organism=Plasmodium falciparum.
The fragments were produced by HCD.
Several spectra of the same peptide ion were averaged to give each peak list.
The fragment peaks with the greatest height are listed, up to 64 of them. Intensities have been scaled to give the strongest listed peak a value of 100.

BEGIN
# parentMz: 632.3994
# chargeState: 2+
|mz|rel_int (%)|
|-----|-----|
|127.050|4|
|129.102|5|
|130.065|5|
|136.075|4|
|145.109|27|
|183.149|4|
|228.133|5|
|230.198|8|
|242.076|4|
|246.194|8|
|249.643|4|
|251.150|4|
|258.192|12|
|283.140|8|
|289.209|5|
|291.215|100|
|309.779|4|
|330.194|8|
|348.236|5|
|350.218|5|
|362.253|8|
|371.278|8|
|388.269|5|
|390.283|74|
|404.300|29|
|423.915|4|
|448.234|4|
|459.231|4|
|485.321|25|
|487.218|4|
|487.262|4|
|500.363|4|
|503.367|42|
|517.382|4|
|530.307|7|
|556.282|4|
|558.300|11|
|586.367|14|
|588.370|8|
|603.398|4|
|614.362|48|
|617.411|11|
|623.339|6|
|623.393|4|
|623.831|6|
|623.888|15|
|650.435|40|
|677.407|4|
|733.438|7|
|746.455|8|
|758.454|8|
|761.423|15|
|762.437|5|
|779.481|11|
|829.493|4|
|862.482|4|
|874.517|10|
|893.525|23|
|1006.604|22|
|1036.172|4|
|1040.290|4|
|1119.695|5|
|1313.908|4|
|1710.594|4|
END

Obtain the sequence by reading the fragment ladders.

For precursor m/z 632.3994 and charge 2+: neutral mass 1262.784 Da.

y series, read from the C-terminus, starting from water plus a proton (19.018):
y1 291.215: +272.197 = K(+144.10)
y2 390.283: +99.068 = V
y3 503.367: +113.084 = L/I
y4 650.435: +147.068 = F
y5 779.481: +129.046 = E
y6 893.525: +114.044 = N
y7 1006.604: +113.079 = L/I
Whole peptide (MH+) minus the last y ion: 257.19 = L/I with the terminal +144.10

b fragments, read from the N-terminus, starting with one proton (1.007):
b1 258.192: +257.185 = L/I with the terminal +144.10
b2 371.278: +113.086 = L/I
b3 485.321: +114.043 = N
b4 614.362: +129.041 = E
b6 874.517: +260.155 = tentatively F + L/I, order unknown
Between the last b ion and the whole peptide (MH+ - H2O): 371.26 = tentatively K(+144.10) + V, order unknown

The assignment is [iTRAQ4plex]-ILNEFIVK[iTRAQ4plex], and calculation gives its mass as 1262.784 Da. The ladders do not distinguish L from I.

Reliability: confident
Labelled peaks: y1 at 291.22, y2 at 390.28, y3 at 503.37, y4 at 650.44, y5 at 779.48, y6 at 893.53, y7 at 1006.60, b1 at 258.19, b2 at 371.28, b3 at 485.32, b4 at 614.36, b6 at 874.52, a1 at 230.20, a4 at 586.37, prec-H2O++ at 623.39, prec-NH3++ at 623.89, internal LN at 228.13, tag ion at 145.11